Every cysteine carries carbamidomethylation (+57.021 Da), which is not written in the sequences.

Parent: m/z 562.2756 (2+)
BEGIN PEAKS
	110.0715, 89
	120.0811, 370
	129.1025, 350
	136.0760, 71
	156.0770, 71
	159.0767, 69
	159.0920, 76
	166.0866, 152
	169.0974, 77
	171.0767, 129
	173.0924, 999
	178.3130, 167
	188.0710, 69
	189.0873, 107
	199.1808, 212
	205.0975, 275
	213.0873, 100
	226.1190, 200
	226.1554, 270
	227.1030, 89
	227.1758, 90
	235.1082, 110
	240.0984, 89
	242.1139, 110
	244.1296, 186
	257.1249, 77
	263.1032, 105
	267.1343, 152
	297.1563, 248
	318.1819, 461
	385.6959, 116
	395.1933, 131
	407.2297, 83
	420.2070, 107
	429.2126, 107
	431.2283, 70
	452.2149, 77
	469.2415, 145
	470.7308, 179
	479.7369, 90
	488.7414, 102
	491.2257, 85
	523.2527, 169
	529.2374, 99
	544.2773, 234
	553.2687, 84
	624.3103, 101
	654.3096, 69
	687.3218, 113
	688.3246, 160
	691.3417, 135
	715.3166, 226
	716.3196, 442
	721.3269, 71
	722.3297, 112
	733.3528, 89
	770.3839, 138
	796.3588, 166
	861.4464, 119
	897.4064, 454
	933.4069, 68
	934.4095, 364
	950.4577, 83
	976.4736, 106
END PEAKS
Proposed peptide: FDKIEHSTF
Certainty: almost certain, 99%
PTMs: none
Molecular formula: C52H74N12O16
Error: +1.8 ppm
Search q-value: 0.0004
Protein match: Low-density lipoprotein receptor-related protein 2 (LRP2, P98164)
Species: Homo sapiens
Fragment annotation: 166.09 -> y1, 267.13 -> y2, 491.23 -> y4, 733.35 -> y6, 861.45 -> y7, 431.23 -> y7(2+), 976.47 -> y8, 488.74 -> y8(2+), 263.10 -> b2, 770.38 -> b6, 385.70 -> b6(2+), 429.21 -> b7(2+), 479.74 -> b8(2+), 244.13 -> b4-NH3(2+), 420.21 -> b7-H2O(2+), 470.73 -> b8-H2O(2+), 235.11 -> a2, 553.27 -> precursor-H2O(2+), 110.07 -> imm(H), 120.08 -> imm(F)

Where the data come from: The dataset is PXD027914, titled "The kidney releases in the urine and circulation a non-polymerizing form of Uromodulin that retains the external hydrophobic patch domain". Organism: Homo sapiens. Sample details: method: Orbitrap Fusion Lumos, chymotrypsin digest, EThcD. Proteins were digested with chymotrypsin. Fragmented using HCD.